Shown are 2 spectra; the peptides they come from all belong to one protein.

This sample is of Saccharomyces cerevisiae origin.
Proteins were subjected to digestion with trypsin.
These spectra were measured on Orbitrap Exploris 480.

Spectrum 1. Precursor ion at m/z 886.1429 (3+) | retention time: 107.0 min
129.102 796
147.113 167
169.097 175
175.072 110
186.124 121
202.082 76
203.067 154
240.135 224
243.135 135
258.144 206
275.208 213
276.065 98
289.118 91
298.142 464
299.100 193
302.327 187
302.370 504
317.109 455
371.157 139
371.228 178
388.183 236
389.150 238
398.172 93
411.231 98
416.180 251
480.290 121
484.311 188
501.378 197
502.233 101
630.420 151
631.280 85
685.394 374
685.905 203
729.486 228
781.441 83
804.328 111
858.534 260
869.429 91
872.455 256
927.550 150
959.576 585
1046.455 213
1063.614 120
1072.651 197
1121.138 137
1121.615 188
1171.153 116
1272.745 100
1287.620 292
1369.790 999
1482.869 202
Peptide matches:
- DSNVDC(cam)IIEKLPAEITEVELLKK (secure, 99%)
Explained peaks: 129.102 -> y1-H2O | 147.113 -> y1 | 169.097 -> internal PA | 175.072 -> a2 | 202.082 -> internal SN | 203.067 -> b2 | 240.135 -> internal EK-H2O | 243.135 -> internal IE | 258.144 -> internal EK | 275.208 -> y2 | 276.065 -> internal DC(cam) | 289.118 -> a3 | 298.142 -> internal PAE | 299.100 -> b3-H2O | 317.109 -> b3 | 371.228 -> internal IEK | 388.183 -> a4 | 389.150 -> internal DC(cam)I | 398.172 -> b4-H2O | 416.180 -> b4 | 480.290 -> y8++ | 484.311 -> internal IIEK | 501.378 -> y4 | 502.233 -> internal DC(cam)II | 630.420 -> y5 | 685.394 -> y12++ | 729.486 -> y6 | 804.328 -> b7 | 858.534 -> y7 | 959.576 -> y8 | 1046.455 -> b9 | 1063.614 -> y18++ | 1072.651 -> y9 | 1121.138 -> y19++ | 1272.745 -> y11 | 1287.620 -> b11 | 1369.790 -> y12 | 1482.869 -> y13

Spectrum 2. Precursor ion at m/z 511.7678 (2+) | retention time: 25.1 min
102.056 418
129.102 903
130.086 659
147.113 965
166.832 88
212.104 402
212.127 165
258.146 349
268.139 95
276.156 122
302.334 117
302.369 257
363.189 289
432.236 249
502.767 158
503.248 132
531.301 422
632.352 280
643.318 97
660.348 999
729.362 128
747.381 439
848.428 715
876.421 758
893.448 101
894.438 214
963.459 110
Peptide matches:
- RQFVESEK (secure, 99%)
Explained peaks: 102.056 -> E immonium | 129.102 -> y1-H2O | 130.086 -> y1-NH3 | 147.113 -> y1 | 258.146 -> y2-H2O | 268.139 -> b2-NH3 | 276.156 -> y2 | 363.189 -> y3 | 432.236 -> b3 | 502.767 -> prec-H2O++ | 531.301 -> b4 | 632.352 -> a5 | 643.318 -> b5-NH3 | 660.348 -> b5 | 729.362 -> b6-H2O | 747.381 -> b6 | 848.428 -> a7 | 876.421 -> b7

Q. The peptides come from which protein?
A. C-1-tetrahydrofolate synthase, mitochondrial (MIS1, P09440).

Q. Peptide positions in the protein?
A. DSNVDCIIEKLPAEITEVELLKK (93-115), RQFVESEK (322-329).

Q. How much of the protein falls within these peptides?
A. Sequence coverage: 31/975 residues, 3%.